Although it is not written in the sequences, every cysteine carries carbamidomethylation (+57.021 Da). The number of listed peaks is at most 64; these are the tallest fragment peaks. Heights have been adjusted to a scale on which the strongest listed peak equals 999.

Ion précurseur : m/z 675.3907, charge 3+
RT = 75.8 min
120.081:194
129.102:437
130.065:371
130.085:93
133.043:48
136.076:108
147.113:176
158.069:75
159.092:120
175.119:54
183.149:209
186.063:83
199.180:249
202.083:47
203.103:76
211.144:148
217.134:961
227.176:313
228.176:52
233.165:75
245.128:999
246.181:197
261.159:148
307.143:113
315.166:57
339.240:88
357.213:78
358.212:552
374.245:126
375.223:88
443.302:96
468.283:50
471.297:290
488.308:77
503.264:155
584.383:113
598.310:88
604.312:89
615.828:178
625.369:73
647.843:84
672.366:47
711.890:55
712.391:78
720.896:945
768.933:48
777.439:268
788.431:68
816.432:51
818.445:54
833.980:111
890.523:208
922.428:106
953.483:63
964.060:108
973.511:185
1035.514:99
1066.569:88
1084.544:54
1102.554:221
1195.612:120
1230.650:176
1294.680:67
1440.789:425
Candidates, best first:
1) PFIIIPIKEGQYHIEVK, probability 99%
Modifications: none | Elemental formula: C98H154N22O24 | Calculated monoisotopic mass: 2023.1506 Da | Precursor error: -0.2 ppm | Matched intensity: 82% | Bonds covered: 15 of 16 | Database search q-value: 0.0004 | Species: Dicentrarchus labrax | Cleavage: one end was not made by the enzyme | Residues the ladder does not order: G10-Q11
Fragment annotation: 147.113 y1 | 246.181 y2 | 375.223 y3 | 488.308 y4 | 625.369 y5 | 788.431 y6 | 973.511 y8 | 1102.554 y9 | 1230.650 y10 | 615.828 y10++ | 672.366 y11++ | 1440.789 y12 | 720.896 y12++ | 777.439 y13++ | 833.980 y14++ | 890.523 y15++ | 964.060 y16++ | 245.128 b2 | 358.212 b3 | 471.297 b4 | 584.383 b5 | 768.933 b13++ | 129.102 y1-H2O | 130.085 y1-NH3 | 357.213 y3-H2O | 1084.544 y9-H2O | 711.890 y12-H2O++ | 217.134 a2 | 443.302 a4 | 183.149 internal IP-CO | 199.180 internal II-CO | 211.144 internal IP | 227.176 internal II | 233.165 internal FI-CO | 261.159 internal FI | 315.166 internal KEG | 339.240 internal PIK | 374.245 internal FII | 468.283 internal PIKE | 120.081 immonium F | 136.076 immonium Y | 228.176 internal II M+1 | 712.391 y12-H2O++ M+1

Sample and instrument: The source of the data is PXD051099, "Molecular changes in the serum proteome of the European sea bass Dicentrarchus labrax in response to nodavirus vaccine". Source species: Dicentrarchus labrax. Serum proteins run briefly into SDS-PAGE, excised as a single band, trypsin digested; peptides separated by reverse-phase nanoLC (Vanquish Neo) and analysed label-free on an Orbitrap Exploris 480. Sample details: material: blood serum. The proteins were cleaved with trypsin. Spectrometer: Orbitrap Exploris 480.